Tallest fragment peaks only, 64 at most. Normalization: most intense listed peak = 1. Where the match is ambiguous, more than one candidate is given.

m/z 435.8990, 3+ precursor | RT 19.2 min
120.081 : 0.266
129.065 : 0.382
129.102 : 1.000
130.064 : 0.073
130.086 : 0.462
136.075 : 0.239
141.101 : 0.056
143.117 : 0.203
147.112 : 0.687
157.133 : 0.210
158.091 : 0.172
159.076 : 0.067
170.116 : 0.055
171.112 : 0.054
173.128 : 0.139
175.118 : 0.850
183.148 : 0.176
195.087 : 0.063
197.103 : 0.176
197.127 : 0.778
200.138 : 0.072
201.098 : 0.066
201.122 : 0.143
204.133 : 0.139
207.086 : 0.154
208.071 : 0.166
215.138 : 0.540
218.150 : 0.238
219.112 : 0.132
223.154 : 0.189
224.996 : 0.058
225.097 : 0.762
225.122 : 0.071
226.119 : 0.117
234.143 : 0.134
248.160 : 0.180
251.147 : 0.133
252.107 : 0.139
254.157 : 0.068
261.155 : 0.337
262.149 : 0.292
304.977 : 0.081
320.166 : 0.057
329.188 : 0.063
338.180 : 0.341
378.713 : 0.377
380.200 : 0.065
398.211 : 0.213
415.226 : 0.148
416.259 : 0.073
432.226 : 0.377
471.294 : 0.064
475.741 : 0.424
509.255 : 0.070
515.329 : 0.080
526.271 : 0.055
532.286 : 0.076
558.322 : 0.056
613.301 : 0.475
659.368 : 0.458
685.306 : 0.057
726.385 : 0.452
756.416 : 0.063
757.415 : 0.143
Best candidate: EIISHISQHGGK (confident, 99%)
Molecular formula: C56H92N18O18
Precursor mass error: -6.5 ppm
Share of listed intensity explained: 40%
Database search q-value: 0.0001
Protein match: Structural maintenance of chromosomes flexible hinge domain-containing protein 1 (Smchd1, Q6P5D8)
Neutral mass: 1304.675 Da
Order taken from the database: E1-I2
Fragment matches:
120.081 : 0.266 unassigned
129.065 : 0.382 unassigned
129.102 : 1.000 y1-18
130.064 : 0.073 unassigned
130.086 : 0.462 y1-17
136.075 : 0.239 unassigned
141.101 : 0.056 unassigned
143.117 : 0.203 unassigned
147.112 : 0.687 y1
157.133 : 0.210 unassigned
158.091 : 0.172 unassigned
159.076 : 0.067 unassigned
170.116 : 0.055 unassigned
171.112 : 0.054 unassigned
173.128 : 0.139 unassigned
175.118 : 0.850 unassigned
183.148 : 0.176 unassigned
195.087 : 0.063 unassigned
197.103 : 0.176 unassigned
197.127 : 0.778 unassigned
200.138 : 0.072 unassigned
201.098 : 0.066 unassigned
201.122 : 0.143 unassigned
204.133 : 0.139 y2
207.086 : 0.154 unassigned
208.071 : 0.166 unassigned
215.138 : 0.540 a2
218.150 : 0.238 unassigned
219.112 : 0.132 unassigned
223.154 : 0.189 unassigned
224.996 : 0.058 unassigned
225.097 : 0.762 unassigned
225.122 : 0.071 b2-18
226.119 : 0.117 unassigned
234.143 : 0.134 unassigned
248.160 : 0.180 unassigned
251.147 : 0.133 unassigned
252.107 : 0.139 internal HGG
254.157 : 0.068 unassigned
261.155 : 0.337 y3
262.149 : 0.292 unassigned
304.977 : 0.081 unassigned
320.166 : 0.057 unassigned
329.188 : 0.063 unassigned
338.180 : 0.341 internal ISH
378.713 : 0.377 unassigned
380.200 : 0.065 y4-18
398.211 : 0.213 y4
415.226 : 0.148 unassigned
416.259 : 0.073 unassigned
432.226 : 0.377 y8(2+)
471.294 : 0.064 unassigned
475.741 : 0.424 y9(2+)
509.255 : 0.070 unassigned
515.329 : 0.080 unassigned
526.271 : 0.055 y5
532.286 : 0.076 y10(2+)
558.322 : 0.056 unassigned
613.301 : 0.475 y6
659.368 : 0.458 unassigned
685.306 : 0.057 unassigned
726.385 : 0.452 y7
756.416 : 0.063 unassigned
757.415 : 0.143 unassigned

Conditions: The sample under study is from Mus musculus. Recorded for this sample: material: male germ cells; fraction: fraction 2. Digestion was done with trypsin. Data were collected with HCD fragmentation on Q Exactive HF.